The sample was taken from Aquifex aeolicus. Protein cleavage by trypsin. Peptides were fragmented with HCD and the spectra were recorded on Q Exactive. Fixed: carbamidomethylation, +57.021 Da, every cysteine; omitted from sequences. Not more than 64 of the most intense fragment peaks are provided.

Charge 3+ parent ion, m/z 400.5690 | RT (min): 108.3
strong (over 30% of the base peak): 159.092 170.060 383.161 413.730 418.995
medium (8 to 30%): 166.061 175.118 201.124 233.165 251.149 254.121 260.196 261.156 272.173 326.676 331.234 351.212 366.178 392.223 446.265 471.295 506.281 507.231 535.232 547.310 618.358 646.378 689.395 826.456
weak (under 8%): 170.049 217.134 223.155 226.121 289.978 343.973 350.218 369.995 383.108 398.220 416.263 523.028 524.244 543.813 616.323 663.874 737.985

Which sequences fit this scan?
LFLHAFPLNK
Reliability: high, 99%

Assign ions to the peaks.
mz,ion
471.30,y4
618.36,y5
689.40,y6
543.81,y9^2
261.16,b2
826.46,b7
413.73,b7^2
233.17,a2